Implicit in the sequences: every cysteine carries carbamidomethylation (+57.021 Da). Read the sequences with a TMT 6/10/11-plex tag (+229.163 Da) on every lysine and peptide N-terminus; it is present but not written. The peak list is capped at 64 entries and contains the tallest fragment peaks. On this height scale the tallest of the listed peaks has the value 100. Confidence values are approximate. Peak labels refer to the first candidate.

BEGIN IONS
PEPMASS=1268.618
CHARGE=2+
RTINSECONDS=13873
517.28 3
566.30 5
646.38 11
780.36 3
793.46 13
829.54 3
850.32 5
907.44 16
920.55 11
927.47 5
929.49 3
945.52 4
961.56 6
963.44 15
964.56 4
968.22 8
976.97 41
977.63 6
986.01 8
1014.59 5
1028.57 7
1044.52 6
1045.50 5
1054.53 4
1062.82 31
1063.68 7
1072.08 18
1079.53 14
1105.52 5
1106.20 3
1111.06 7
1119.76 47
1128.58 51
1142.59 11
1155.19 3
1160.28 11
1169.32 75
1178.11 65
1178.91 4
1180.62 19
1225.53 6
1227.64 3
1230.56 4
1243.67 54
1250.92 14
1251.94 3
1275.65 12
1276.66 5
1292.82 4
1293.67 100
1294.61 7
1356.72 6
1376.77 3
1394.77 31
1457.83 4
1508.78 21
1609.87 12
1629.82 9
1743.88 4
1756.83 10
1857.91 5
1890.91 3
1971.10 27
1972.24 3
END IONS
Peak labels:
* 566.30 = y5
* 780.36 = y7
* 927.47 = y8
* 1028.57 = y9
* 1142.59 = y10
* 1243.67 = y11
* 1356.72 = y12
* 1457.83 = y13
* 1629.82 = y15
* 1743.88 = y16
* 1890.91 = y17
* 517.28 = b3
* 646.38 = b4
* 793.46 = b5
* 907.44 = b6
* 964.56 = b7
* 1079.53 = b8
* 1180.62 = b9
* 1293.67 = b10
* 1394.77 = b11
* 1508.78 = b12
* 1609.87 = b13
* 1756.83 = b14
* 1857.91 = b15
* 1971.10 = b16
* 1225.53 = y11-H2O
* 1275.65 = b10-H2O
* 1376.77 = b11-H2O
* 1294.61 = b10 13C
* 1972.24 = b16 13C
Proposed sequence: SVTEFNGDTITNTM(+15.99)TLGDIVY
How sure: very strong
Alternatives: -
Chemical formula: C107[13C]4H175N24[15N]O40S
Share of listed intensity explained: 47%
Cleavages seen: 14 of 20
Protein: Fatty acid-binding protein, liver (Fabp1, P02692)
Organism: Rattus norvegicus
Measured neutral mass: 2535.221 Da
Specificity: one end was not made by the enzyme

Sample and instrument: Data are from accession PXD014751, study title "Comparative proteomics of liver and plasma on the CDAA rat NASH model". Sample: Rattus norvegicus. Conditions of this sample: strain: Han Wistar (RjHan:WI); time: 12 weeks on diet; diet: CDAA and CSAA animals mixed in one TMT plex. Digestion was done with trypsin. MS instrument: Orbitrap Fusion Lumos | fragmentation: CID. Fragment tolerance: 0.5 m/z.